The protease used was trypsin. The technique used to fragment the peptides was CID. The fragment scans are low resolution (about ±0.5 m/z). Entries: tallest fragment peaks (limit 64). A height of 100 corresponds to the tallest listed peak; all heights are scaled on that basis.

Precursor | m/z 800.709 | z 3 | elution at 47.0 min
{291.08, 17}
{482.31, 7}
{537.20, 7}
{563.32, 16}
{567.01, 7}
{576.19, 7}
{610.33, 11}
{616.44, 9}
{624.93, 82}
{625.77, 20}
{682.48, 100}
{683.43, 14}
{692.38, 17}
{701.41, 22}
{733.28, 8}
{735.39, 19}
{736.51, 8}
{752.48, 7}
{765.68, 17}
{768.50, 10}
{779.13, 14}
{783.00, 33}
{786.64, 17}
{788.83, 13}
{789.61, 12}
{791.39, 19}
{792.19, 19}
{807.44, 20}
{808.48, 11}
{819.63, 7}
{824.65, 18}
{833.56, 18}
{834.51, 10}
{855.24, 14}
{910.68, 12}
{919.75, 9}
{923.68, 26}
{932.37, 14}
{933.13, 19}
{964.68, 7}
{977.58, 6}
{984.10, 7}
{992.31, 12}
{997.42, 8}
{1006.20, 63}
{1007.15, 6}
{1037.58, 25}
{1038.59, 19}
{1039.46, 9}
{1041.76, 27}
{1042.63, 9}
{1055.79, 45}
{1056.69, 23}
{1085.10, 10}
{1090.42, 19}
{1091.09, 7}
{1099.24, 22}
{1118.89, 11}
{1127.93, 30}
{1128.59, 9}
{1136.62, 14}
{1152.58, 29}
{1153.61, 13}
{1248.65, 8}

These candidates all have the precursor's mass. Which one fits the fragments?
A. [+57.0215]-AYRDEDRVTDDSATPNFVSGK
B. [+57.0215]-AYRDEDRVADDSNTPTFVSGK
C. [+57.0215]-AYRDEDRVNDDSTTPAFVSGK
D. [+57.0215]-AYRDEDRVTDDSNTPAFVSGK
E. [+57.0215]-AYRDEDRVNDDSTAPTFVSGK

[+57.0215]-AYRDEDRVADDSNTPTFVSGK (B). Ion types: b and y; matched: 15 for A, 23 for B, 14 for C, 15 for D and 16 for E.

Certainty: very likely
Peak identities: {"291.08": "y3", "482.31": "b7^2+", "537.20": "y5", "563.32": "b4", "624.93": "b10^2+", "682.48": "b11^2+", "692.38": "b5", "733.28": "b19^3+", "735.39": "y7", "736.51": "y7 isotope", "783.00": "b13^2+", "807.44": "b6", "808.48": "b6 isotope", "819.63": "y8-NH3", "833.56": "b14^2+", "855.24": "y16^2+", "919.75": "y17^2+", "923.68": "b16-H2O^2+", "932.37": "b16^2+ or y9-H2O", "1006.20": "b17^2+", "1037.58": "y10", "1038.59": "y10 isotope", "1055.79": "b18^2+", "1099.24": "b19^2+", "1127.93": "b20^2+", "1136.62": "y20^2+", "1152.58": "y11", "1153.61": "y11 isotope", "1248.65": "b10"}